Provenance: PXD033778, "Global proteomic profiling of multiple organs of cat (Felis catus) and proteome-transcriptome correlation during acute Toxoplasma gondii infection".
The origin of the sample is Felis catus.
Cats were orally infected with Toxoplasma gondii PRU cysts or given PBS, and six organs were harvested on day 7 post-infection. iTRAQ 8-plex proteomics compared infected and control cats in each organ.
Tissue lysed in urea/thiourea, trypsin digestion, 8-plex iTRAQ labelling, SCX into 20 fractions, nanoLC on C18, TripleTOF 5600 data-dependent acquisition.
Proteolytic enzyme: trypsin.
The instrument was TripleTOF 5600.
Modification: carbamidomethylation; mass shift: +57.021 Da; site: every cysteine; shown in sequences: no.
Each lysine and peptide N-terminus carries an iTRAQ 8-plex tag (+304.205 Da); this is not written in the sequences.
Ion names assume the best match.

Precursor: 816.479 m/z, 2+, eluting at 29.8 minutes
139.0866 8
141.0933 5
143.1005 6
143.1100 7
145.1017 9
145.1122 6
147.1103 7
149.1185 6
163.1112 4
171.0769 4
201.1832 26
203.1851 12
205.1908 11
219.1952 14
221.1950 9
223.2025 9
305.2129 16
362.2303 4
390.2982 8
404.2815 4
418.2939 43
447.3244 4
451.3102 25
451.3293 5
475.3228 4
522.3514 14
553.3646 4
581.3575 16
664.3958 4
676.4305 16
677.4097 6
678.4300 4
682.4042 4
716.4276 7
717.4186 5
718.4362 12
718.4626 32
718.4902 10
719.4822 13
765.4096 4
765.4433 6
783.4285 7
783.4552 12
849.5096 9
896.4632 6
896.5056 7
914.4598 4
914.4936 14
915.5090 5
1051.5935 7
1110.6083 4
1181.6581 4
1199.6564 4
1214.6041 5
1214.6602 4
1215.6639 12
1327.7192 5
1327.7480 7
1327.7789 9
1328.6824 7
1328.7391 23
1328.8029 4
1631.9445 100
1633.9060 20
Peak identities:
451.3102: y1+ +K
522.3514: y2+ +A
718.4902: y4+ +PV
849.5096: y5+ +M
1051.5935: y7+ +TT
1214.6602: y8+ +Y
418.2939: b1+ +L
581.3575: b2+ +Y
682.4042: b3+ +T
783.4552: b4+ +T
914.4936: b5+ +M
1110.6083: b7+ +PV
1181.6581: b8+ +A
664.3958: b3-H2O+
765.4433: b4-H2O+
896.4632: b5-H2O+
390.2982: a1+
553.3646: a2+
1631.9445: prec+
305.2129: tag ion
Proposed sequence: LYTTMPVAK [very high, 99%]
Mods: only the fixed ones | Molecular formula: C61[13C]14H126N16[15N]2O19S | Calculated mass: 1630.9578 Da | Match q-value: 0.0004 | Residues the ladder does not order: P6-V7